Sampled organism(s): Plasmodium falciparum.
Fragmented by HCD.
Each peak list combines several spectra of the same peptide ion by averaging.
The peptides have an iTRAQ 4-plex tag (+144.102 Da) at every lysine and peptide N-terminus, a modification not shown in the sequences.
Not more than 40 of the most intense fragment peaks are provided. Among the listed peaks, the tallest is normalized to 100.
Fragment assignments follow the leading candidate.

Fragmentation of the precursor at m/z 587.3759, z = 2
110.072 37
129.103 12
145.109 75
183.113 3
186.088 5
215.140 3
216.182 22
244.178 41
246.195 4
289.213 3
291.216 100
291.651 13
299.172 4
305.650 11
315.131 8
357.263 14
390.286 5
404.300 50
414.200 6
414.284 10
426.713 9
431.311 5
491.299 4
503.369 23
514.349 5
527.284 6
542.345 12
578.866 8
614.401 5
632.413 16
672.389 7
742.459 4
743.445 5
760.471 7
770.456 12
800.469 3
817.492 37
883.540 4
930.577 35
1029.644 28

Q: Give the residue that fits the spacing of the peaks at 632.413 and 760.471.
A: For a gap of 128.058, the match is glutamine (Q), with residue mass 128.059.

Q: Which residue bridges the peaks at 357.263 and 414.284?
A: The gap amounts to 57.021; the matching residue is glycine (G) at residue mass 57.021.

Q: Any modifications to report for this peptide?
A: No reportable modification.

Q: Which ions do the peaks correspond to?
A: 291.216 y1+ +K, 404.300 y2+ +I, 503.369 y3+ +V, 632.413 y4+ +E, 760.471 y5+ +Q, 817.492 y6+ +G, 930.577 y7+ +I, 244.178 b1+ +V, 357.263 b2+ +I, 414.284 b3+ +G, 542.345 b4+ +Q, 770.456 b6+ +EV, 883.540 b7+ +I, 614.401 y4-H2O+, 742.459 y5-H2O+, 743.445 y5-NH3+, 800.469 y6-NH3+, 216.182 a1+, 514.349 a4+, 578.866 p-NH3++, 186.088 internal GQ, 299.172 internal IGQ, 315.131 internal GQE, 414.200 internal GQEV, 145.109 intact tag

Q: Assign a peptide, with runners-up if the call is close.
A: VIGQEVIK, probability 99%

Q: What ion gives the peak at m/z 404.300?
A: The peak at m/z 404.300 is the ion y2+, which here means the last 2 residues (IK), charge 1+.

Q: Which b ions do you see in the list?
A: b1, b2, b3, b4, b6 and b7.

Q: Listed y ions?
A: y1, y2, y3, y4, y5, y6 and y7.